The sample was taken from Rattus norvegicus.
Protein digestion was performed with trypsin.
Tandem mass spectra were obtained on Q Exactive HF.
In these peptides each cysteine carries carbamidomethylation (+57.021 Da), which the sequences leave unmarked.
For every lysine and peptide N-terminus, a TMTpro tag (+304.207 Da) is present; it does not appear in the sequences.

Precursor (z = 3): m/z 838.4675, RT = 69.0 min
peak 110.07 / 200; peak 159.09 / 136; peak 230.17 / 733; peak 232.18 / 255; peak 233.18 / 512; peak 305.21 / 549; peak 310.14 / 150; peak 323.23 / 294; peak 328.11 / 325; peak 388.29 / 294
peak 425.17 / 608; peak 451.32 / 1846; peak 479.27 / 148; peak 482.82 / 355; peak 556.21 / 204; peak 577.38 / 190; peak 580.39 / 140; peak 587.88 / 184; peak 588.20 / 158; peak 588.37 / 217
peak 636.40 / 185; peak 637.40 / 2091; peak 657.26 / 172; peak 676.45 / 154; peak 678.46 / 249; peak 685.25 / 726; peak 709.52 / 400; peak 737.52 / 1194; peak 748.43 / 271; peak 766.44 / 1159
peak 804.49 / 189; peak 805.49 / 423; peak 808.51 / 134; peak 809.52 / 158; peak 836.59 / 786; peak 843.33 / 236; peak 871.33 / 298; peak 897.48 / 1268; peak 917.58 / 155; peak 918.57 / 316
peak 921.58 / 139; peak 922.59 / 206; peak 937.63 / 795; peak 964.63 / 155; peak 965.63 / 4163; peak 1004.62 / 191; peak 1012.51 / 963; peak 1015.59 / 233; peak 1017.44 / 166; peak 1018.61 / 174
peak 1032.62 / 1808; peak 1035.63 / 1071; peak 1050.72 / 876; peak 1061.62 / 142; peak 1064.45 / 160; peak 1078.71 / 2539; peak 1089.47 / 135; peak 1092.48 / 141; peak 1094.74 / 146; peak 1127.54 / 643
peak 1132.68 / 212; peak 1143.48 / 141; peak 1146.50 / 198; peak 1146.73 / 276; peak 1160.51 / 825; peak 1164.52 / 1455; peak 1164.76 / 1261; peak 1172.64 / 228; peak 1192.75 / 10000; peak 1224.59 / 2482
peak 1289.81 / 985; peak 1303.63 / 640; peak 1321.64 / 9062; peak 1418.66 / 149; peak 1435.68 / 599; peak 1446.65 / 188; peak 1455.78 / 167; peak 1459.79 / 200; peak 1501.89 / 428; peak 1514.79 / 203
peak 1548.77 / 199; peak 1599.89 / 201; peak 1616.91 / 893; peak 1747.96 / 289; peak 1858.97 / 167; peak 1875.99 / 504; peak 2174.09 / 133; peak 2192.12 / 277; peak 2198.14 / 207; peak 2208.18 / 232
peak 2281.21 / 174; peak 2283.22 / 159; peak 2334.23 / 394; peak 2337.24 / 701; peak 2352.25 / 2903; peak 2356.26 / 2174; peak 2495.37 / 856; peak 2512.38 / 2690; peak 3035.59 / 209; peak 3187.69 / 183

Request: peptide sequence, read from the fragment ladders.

Taking the precursor at m/z 838.4675 with its charge of 3+, we get a neutral mass of 2512.381 Da.

y series, reading in from the C-terminus, initial value water plus a proton (19.018):
y1 451.32: +432.30 = K(+304.21)
y2 637.40: +186.08 = W
y3 766.44: +129.04 = E
y4 897.48: +131.04 = M
y5 1012.51: +115.03 = D
y6 1127.54: +115.03 = D
y7 1224.59: +97.05 = P
y8 1321.64: +97.05 = P
y9 1435.68: +114.04 = N
y10 1548.77: +113.09 = L/I
Step from the final y ion to the whole peptide (MH+): 964.62 = a gap that this step does not resolve

b ladder, starting at 1.007 for a proton, read from the N-terminus:
b1 737.52: +736.51 = K(+304.21) with the terminal +304.21
b2 836.59: +99.07 = V
b3 965.63: +129.04 = E
b4 1078.71: +113.08 = L/I
b5 1192.75: +114.04 = N
b6 1289.81: +97.06 = P
b8 1501.89: +212.08 = perhaps D + P (order unknown)
b9 1616.91: +115.02 = D
b10 1747.96: +131.05 = M
Gap from the last b ion to MH+ - H2O: 747.42 = a gap that this step does not resolve

The match is KVEINPPDDMEWK (calculated mass 2512.382 Da). Note that the steps do not separate L from I.

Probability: 99%
Explained peaks:
1192.75 b5
1321.64 y8
965.63 b3
1078.71 b4
1224.59 y7
637.40 y2
451.32 y1
897.48 y4
1164.76 a5
737.52 b1
766.44 y3
1289.81 b6
1012.51 y5
1616.91 b9
1050.72 a4
937.63 a3
836.59 b2
685.25 PPDDME internal
1127.54 y6
1303.63 y8-H2O
425.17 PPDD internal
1435.68 y9
305.21 intact tag
1501.89 b8
709.52 a1
328.11 PDD internal
1747.96 b10
748.43 y3-H2O
588.37 b5-NH3++
556.21 PPDDM internal
1599.89 b9-NH3
1548.77 y10
636.40 b6-H2O++
587.88 b5-H2O++
1858.97 b11-H2O
588.20 PDDME internal
310.14 PPD internal
1418.66 y9-NH3
159.09 Imm-W